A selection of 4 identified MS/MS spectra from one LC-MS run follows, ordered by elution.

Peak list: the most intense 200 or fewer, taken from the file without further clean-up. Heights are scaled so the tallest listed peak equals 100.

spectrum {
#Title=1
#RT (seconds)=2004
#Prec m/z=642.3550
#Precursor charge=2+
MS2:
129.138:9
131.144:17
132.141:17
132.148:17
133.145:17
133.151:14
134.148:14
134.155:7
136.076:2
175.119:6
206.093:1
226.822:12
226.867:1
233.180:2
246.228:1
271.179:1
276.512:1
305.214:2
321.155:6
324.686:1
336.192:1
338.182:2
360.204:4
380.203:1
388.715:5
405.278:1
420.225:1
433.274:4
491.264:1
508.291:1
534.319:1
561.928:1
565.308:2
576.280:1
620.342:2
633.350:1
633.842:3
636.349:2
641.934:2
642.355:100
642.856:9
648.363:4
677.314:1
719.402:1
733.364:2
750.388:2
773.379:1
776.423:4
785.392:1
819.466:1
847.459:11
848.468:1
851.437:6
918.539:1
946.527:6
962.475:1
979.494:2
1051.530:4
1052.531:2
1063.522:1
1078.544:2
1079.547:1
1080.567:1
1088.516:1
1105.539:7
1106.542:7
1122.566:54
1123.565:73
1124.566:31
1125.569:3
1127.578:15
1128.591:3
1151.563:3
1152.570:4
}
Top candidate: [TMTpro]-QTNAGAVYR
Confidence: confident
Theoretical neutral mass: 1282.6954 Da
Explained intensity: 54%
Backbone bonds with an ion: 8 of 8
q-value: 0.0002
Ions assigned:
175.119,y1
338.182,y2
508.291,y4
565.308,y5
636.349,y6
750.388,y7
851.437,y8
433.274,b1
534.319,b2
648.363,b3
719.402,b4
776.423,b5
847.459,b6
946.527,b7
321.155,y2-17
420.225,y3-17
491.264,y4-17
733.364,y7-17
405.278,a1
819.466,a6
633.350,prec-18^2+
633.842,prec-17^2+
642.355,prec^2+
136.076,immonium Y
305.214,whole tag
129.138,reporter
131.144,reporter
132.141,reporter
132.148,reporter
133.145,reporter
133.151,reporter
134.148,reporter
134.155,reporter
642.856,prec^2+ isotope
848.468,b6 isotope

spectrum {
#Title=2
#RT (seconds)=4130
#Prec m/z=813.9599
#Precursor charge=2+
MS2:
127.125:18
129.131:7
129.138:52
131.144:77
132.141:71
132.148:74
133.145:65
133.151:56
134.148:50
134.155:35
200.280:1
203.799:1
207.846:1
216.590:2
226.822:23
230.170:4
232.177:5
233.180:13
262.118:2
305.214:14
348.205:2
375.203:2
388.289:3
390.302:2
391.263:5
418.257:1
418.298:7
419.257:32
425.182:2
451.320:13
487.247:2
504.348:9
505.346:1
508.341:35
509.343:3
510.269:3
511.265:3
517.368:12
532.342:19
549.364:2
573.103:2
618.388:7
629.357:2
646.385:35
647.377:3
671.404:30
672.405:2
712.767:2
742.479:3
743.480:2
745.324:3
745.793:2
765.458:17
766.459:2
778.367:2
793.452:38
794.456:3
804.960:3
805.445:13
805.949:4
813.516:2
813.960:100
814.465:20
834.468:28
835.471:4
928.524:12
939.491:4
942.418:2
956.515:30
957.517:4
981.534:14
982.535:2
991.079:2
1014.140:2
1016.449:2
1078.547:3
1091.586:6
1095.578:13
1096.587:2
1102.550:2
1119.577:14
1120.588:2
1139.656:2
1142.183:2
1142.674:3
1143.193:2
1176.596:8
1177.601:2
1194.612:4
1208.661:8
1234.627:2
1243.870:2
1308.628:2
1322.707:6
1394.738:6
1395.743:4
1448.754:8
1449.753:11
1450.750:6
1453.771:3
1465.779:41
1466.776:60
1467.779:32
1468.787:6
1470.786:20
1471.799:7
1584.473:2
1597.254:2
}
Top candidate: [TMTpro]-NLNFYYGK[TMTpro]
Confidence: confident
Theoretical neutral mass: 1625.9063 Da
Explained intensity: 76%
Backbone bonds with an ion: 7 of 7
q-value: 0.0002
Ions assigned:
451.320,y1
508.341,y2
671.404,y3
834.468,y4
981.534,y5
1095.578,y6
1208.661,y7
419.257,b1
532.342,b2
646.385,b3
793.452,b4
956.515,b5
1119.577,b6
1176.596,b7
1078.547,y6-17
629.357,b3-17
939.491,b5-17
1102.550,b6-17
391.263,a1
504.348,a2
618.388,a3
765.458,a4
928.524,a5
1091.586,a6
804.960,prec-18^2+
805.445,prec-17^2+
813.960,prec^2+
262.118,internal-NF
375.203,internal-LNF
425.182,internal-NFY
305.214,whole tag
127.125,reporter
129.131,reporter
129.138,reporter
131.144,reporter
132.141,reporter
132.148,reporter
133.145,reporter
133.151,reporter
134.148,reporter
134.155,reporter
509.343,y2 isotope
672.405,y3 isotope
766.459,a4 isotope
794.456,b4 isotope
805.949,prec-17^2+ isotope
814.465,prec^2+ isotope
835.471,y4 isotope
957.517,b5 isotope
982.535,y5 isotope
1096.587,y6 isotope
1120.588,b6 isotope
1177.601,b7 isotope

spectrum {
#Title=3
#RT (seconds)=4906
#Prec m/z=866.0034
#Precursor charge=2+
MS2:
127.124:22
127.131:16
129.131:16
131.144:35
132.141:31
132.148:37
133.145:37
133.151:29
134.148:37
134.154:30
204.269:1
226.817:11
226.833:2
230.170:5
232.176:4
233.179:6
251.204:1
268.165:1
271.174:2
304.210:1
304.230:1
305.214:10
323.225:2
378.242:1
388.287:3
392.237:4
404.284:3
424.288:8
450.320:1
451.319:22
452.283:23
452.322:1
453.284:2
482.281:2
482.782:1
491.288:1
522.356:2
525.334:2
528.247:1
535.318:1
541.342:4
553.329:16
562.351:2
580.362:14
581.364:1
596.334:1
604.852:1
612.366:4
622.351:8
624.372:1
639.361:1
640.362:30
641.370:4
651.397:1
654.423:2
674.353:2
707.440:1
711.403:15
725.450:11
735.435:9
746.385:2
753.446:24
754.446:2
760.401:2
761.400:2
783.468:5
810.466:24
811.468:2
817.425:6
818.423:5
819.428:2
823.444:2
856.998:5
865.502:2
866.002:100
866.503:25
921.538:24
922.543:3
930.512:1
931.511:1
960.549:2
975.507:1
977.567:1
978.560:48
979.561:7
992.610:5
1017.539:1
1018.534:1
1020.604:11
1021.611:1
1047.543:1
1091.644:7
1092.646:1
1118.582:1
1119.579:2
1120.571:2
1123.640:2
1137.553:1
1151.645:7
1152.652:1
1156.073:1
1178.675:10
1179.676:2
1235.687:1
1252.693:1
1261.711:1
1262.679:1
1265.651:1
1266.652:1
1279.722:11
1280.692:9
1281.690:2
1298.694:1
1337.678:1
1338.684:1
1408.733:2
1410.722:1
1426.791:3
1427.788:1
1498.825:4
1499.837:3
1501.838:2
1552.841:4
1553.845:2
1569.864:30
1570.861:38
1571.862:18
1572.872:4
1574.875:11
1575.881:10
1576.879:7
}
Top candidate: [TMTpro]-FTSIGPLMEK[TMTpro]
Confidence: confident
Theoretical neutral mass: 1729.9934 Da
Explained intensity: 76%
Backbone bonds with an ion: 8 of 9
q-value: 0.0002
Ions assigned:
451.319,y1
580.362,y2
711.403,y3
921.538,y5
978.560,y6
1091.644,y7
1178.675,y8
1279.722,y9
452.283,b1
553.329,b2
640.362,b3
753.446,b4
810.466,b5
1020.604,b7
1151.645,b8
1280.692,b9
562.351,y2-18
960.549,y6-18
1261.711,y9-18
535.318,b2-18
622.351,b3-18
735.435,b4-18
1262.679,b9-18
424.288,a1
525.334,a2
612.366,a3
725.450,a4
992.610,a7
1252.693,a9
856.998,prec-18^2+
866.002,prec^2+
268.165,internal-IGP
305.214,whole tag
127.124,reporter
127.131,reporter
129.131,reporter
131.144,reporter
132.141,reporter
132.148,reporter
133.145,reporter
133.151,reporter
134.148,reporter
134.154,reporter
452.322,y1 isotope
453.284,b1 isotope
581.364,y2 isotope
641.370,b3 isotope
754.446,b4 isotope
811.468,b5 isotope
866.503,prec^2+ isotope
922.543,y5 isotope
979.561,y6 isotope
1021.611,b7 isotope
1092.646,y7 isotope
1152.652,b8 isotope
1179.676,y8 isotope
1281.690,b9 isotope

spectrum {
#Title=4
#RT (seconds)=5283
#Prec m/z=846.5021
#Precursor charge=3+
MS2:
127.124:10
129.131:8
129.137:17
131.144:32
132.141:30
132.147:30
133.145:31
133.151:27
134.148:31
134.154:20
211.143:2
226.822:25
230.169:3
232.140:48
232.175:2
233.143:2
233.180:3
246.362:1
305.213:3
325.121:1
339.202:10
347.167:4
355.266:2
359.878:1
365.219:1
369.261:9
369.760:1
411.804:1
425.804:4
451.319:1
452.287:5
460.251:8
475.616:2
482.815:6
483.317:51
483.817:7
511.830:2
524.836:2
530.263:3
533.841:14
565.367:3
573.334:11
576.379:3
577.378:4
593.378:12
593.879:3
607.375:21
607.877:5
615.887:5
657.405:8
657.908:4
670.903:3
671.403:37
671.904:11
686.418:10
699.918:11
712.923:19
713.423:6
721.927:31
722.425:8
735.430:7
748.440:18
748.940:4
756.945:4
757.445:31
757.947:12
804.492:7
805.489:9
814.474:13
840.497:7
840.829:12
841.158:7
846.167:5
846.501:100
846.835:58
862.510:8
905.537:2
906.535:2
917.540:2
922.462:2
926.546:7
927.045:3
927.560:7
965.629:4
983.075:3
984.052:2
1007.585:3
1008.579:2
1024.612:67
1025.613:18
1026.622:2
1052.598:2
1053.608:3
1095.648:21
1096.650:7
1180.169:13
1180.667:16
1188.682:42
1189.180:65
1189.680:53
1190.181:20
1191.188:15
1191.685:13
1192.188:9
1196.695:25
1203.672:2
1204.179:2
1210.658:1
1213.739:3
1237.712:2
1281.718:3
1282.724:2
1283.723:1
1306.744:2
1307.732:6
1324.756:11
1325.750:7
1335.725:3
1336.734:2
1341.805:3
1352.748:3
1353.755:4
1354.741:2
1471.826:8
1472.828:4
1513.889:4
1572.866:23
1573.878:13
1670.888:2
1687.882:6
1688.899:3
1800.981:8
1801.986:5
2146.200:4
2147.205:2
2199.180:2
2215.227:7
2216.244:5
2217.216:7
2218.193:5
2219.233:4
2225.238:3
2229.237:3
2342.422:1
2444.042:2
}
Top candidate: [TMTpro]-K[TMTpro]LDTFQTAPLQLILDGR
Confidence: confident
Theoretical neutral mass: 2536.4874 Da
Explained intensity: 69%
Backbone bonds with an ion: 14 of 16
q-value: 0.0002
Ions assigned:
232.140,y2
347.167,y3
460.251,y4
573.334,y5
686.418,y6
814.474,y7
1024.612,y9
1095.648,y10
1196.695,y11
1324.756,y12
1471.826,y13
1572.866,y14
1800.981,y16
369.261,b1^2+
425.804,b2^2+
965.629,b3
483.317,b3^2+
533.841,b4^2+
1213.739,b5
607.375,b5^2+
1341.805,b6
671.403,b6^2+
721.927,b7^2+
1513.889,b8
757.445,b8^2+
862.510,b10^2+
926.546,b11^2+
983.075,b12^2+
1007.585,y9-17
1306.744,y12-18
1307.732,y12-17
524.836,b4-18^2+
712.923,b7-18^2+
748.440,b8-18^2+
917.540,b11-18^2+
840.497,prec-18^3+
846.501,prec^3+
211.143,internal-PL
339.202,internal-PLQ
452.287,internal-PLQL
565.367,internal-PLQLI
305.213,whole tag
127.124,reporter
129.131,reporter
129.137,reporter
131.144,reporter
132.141,reporter
132.147,reporter
133.145,reporter
133.151,reporter
134.148,reporter
134.154,reporter
233.143,y2 isotope
369.760,b1^2+ isotope
483.817,b3^2+ isotope
607.877,b5^2+ isotope
671.904,b6^2+ isotope
713.423,b7-18^2+ isotope
722.425,b7^2+ isotope
748.940,b8-18^2+ isotope
757.947,b8^2+ isotope
840.829,prec-18^3+ isotope
841.158,prec-18^3+ 2nd isotope
846.835,prec^3+ isotope
927.045,b11^2+ isotope
1025.613,y9 isotope
1026.622,y9 2nd isotope
1096.650,y10 isotope
1325.750,y12 isotope
1472.828,y13 isotope
1573.878,y14 isotope
1801.986,y16 isotope

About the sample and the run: enzyme=trypsin. Recorded on Orbitrap Fusion Lumos.